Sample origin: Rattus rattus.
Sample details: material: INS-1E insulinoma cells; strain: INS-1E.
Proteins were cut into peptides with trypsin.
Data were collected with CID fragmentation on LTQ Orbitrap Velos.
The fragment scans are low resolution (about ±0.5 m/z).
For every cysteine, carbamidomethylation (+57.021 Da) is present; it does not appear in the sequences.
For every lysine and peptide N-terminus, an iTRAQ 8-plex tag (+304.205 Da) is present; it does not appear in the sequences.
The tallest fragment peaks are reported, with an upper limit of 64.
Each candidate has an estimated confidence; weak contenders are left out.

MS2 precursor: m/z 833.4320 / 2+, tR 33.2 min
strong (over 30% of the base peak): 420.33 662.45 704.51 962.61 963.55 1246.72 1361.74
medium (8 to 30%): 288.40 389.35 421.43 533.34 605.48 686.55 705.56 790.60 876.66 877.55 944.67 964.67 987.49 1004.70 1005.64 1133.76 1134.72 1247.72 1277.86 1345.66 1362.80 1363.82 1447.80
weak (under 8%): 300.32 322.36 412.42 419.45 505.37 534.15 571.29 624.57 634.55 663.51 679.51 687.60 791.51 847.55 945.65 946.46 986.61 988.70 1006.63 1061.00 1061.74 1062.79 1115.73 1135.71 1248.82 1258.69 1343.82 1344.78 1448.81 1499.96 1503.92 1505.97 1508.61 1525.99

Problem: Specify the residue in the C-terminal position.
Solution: R = arginine.

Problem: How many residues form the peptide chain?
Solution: 12 residues in total.

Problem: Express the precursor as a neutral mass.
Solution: Neutral mass: 1664.849 Da; formula: (m/z − 1.00728) × 2.

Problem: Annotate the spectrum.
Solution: 288.40 = y2 +IR | 389.35 = y3 +T | 605.48 = y5 +SE | 704.51 = y6 +V | 876.66 = y8 +GD | 1004.70 = y9 +Q | 1133.76 = y10 +E | 1246.72 = y11 +L | 420.33 = b1 +D | 533.34 = b2 +L | 662.45 = b3 +E | 790.60 = b4 +Q | 847.55 = b5 +G | 962.61 = b6 +D | 1061.74 = b7 +V | 1277.86 = b9 +SE | 686.55 = y6-H2O | 986.61 = y9-H2O | 1115.73 = y10-H2O | 944.67 = b6-H2O | 1361.74 = b10-NH3 | 505.37 = a2 | 634.55 = a3 | 421.43 = b1 isotope | 534.15 = b2 isotope | 663.51 = b3 isotope | 705.56 = y6 isotope | 791.51 = b4 isotope | 963.55 = b6 isotope | 1005.64 = y9 isotope | 1134.72 = y10 isotope | 1247.72 = y11 isotope | 1362.80 = b10-NH3 isotope

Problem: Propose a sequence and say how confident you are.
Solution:
  DLEQGDVSETIR (near certain)

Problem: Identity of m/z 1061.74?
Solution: m/z 1061.74 corresponds to b7, i.e. the first 7 residues (DLEQGDV), charge 1+.